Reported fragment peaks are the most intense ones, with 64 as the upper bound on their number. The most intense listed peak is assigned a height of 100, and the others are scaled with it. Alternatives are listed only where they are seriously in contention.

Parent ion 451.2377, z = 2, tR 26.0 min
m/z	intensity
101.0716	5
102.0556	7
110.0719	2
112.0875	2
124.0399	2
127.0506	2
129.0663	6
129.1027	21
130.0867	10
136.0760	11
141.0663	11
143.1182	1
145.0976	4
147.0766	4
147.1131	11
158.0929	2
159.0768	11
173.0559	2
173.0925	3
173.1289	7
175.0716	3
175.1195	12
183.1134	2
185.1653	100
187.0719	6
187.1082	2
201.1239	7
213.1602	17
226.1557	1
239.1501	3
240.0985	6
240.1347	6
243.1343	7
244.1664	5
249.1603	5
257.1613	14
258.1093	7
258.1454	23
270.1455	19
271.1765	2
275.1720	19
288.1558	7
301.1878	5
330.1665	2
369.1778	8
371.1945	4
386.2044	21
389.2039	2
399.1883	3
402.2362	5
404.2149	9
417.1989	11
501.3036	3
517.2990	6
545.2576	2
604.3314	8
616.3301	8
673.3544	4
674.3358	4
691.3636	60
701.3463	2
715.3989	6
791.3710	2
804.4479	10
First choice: GEVDVTGPK [0.99]
PTMs: none | Error: +6.2 ppm | Backbone bonds with an ion: 7 of 8 | Protein match: AHNAK nucleoprotein (AHNAK, A0A3Q2HJF2) | Organism: Equus caballus
Annotated peaks:
101.0716	5	?
102.0556	7	immonium E
110.0719	2	?
112.0875	2	?
124.0399	2	?
127.0506	2	?
129.0663	6	?
129.1027	21	y1-18
130.0867	10	y1-17
136.0760	11	?
141.0663	11	?
143.1182	1	?
145.0976	4	?
147.0766	4	?
147.1131	11	y1
158.0929	2	?
159.0768	11	a2
173.0559	2	?
173.0925	3	?
173.1289	7	?
175.0716	3	?
175.1195	12	?
183.1134	2	?
185.1653	100	?
187.0719	6	b2
187.1082	2	?
201.1239	7	?
213.1602	17	?
226.1557	1	y2-18
239.1501	3	?
240.0985	6	?
240.1347	6	?
243.1343	7	?
244.1664	5	y2
249.1603	5	?
257.1613	14	?
258.1093	7	?
258.1454	23	a3
270.1455	19	?
271.1765	2	?
275.1720	19	?
288.1558	7	?
301.1878	5	y3
330.1665	2	?
369.1778	8	?
371.1945	4	?
386.2044	21	?
389.2039	2	?
399.1883	3	?
402.2362	5	y4
404.2149	9	?
417.1989	11	?
501.3036	3	y5
517.2990	6	?
545.2576	2	?
604.3314	8	?
616.3301	8	y6
673.3544	4	?
674.3358	4	?
691.3636	60	?
701.3463	2	?
715.3989	6	y7
791.3710	2	?
804.4479	10	?

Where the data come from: The sample analysed here came from Equus caballus. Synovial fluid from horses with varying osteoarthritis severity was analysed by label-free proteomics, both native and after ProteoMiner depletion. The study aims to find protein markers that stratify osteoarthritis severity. The sample: material: synovial fluid; extract: ProteoMiner depleted. Protein cleavage by trypsin. For these measurements the instrument was Q Exactive.